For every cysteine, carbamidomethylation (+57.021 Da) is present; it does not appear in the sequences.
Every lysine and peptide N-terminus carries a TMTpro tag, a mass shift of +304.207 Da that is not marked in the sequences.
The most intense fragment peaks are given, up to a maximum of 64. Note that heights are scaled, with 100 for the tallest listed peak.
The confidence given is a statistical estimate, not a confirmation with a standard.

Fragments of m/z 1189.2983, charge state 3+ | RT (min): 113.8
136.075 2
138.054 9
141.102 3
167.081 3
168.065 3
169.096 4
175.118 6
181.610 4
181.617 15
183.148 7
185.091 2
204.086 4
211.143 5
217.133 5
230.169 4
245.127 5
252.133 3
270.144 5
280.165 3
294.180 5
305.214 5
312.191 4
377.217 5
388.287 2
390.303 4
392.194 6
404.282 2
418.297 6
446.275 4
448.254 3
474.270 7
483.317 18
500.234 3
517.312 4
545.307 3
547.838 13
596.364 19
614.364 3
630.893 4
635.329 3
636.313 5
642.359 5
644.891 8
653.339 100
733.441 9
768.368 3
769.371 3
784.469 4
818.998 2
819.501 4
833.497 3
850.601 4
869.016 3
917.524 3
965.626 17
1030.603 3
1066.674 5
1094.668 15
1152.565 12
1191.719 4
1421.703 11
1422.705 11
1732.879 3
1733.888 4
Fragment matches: 175.12 = y1 +R; 653.34 = y5; 768.37 = y6 +D; 1152.57 = y10; 1421.70 = y13 +PAT; 1732.88 = y16 +PLT; 418.30 = b1 +I; 850.60 = b2 +K; 965.63 = b3 +D; 483.32 = b3^2; 1094.67 = b4 +E; 547.84 = b4^2; 1191.72 = b5 +P; 596.36 = b5^2; 644.89 = b6^2 +P; 245.13 = y2-NH3; 392.19 = y3-NH3; 635.33 = y5-H2O; 636.31 = y5-NH3; 784.47 = b9-H3PO4^2; 390.30 = a1; 1066.67 = a4; 141.10 = int(PA-CO); 167.08 = int(PS-H2O); 169.10 = int(PA); 183.15 = int(PL-CO); 185.09 = int(PS); 211.14 = int(PL); 252.13 = int(TPA-H2O); 270.14 = int(TPA); 294.18 = int(PLT-H2O); 312.19 = int(PLT); 500.23 = int(PSSLD); 305.21 = cleaved tag; 1422.71 = y13 13C; 1733.89 = y16 13C
Potential peptides:
- IKDEPPPLS(ph)PAPLTPATPSSLDPFFSR, confident
Chemical formula: C149[13C]14H256N33[15N]4O49P | Theoretical neutral mass: 3564.8766 Da | Mass error: -1.0 ppm | Backbone bonds with an ion: 12 of 26 | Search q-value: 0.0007 | Source protein: E3 ubiquitin-protein ligase HUWE1 (HUWE1, Q7Z6Z7) | Residues: 3911-3937 | Species: Homo sapiens | Neutral mass: 3564.873 Da | Cleavage: one end was not made by the enzyme

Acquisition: Sample origin: Homo sapiens. The study asks how inhibition of Aurora kinase B with barasertib changes protein phosphorylation in wild-type and Cdh1 mutant RPE1 cells. Conditions were multiplexed with TMT16 labelling, and phosphopeptides were enriched and analysed; both runs hold the pooled labelled mix. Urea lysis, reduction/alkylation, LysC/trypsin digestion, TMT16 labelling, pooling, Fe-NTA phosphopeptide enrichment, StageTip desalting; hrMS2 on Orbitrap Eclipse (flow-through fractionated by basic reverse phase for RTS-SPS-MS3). Sample details: strain: RPE1; material: cells; tmt mix: wild type and Cdh1 mutant, barasertib and untreated. Digestion enzyme: trypsin. The spectra come from Orbitrap Eclipse, and fragmentation was by HCD.